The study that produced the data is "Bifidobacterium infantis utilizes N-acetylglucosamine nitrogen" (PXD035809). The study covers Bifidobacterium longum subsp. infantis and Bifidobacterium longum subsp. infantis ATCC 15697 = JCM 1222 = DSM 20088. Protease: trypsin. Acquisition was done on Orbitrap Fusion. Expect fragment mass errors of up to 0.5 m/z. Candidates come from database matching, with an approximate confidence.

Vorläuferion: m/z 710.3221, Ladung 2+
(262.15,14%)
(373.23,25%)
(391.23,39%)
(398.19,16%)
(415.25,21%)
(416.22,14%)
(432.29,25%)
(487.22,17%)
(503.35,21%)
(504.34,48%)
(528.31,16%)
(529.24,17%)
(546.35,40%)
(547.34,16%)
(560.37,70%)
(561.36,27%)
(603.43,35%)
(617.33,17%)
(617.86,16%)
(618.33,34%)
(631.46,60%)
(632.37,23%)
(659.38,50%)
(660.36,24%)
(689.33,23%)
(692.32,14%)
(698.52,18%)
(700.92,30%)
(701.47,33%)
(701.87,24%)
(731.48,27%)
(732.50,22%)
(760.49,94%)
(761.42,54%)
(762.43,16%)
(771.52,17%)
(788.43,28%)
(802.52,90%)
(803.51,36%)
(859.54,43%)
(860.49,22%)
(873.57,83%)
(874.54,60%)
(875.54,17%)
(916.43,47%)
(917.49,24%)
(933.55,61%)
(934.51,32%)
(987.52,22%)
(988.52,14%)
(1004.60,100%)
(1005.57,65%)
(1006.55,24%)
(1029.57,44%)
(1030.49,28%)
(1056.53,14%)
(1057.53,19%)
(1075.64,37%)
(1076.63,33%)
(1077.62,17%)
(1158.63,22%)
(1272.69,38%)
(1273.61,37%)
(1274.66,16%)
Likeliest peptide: GENDAMAQVLEDK [0.99]
Mods: none; Theoretical neutral mass: 1418.6348 Da; Share of listed intensity explained: 47%; Bond coverage: 10 of 12; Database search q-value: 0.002; From protein: FeS assembly protein SufD (Blon_1593, B7GS92); Measured neutral mass: 1418.630 Da; Stretches of unproven order: G1-E2, D12-K13
Matched peaks:
262.15  y2
391.23  y3
504.34  y4
603.43  y5
731.48  y6
802.52  y7
933.55  y8
1004.60  y9
560.37  y10++
617.33  y11++
416.22  b4
487.22  b5
618.33  b6
689.33  b7
916.43  b9
1029.57  b10
1158.63  b11
373.23  y3-H2O
987.52  y9-NH3
398.19  b4-H2O
701.47  precursor-H2O++
803.51  y7 iso1
917.49  b9 iso1
934.51  y8 iso1
988.52  y9-NH3 iso1
1005.57  y9 iso1
1030.49  b10 iso1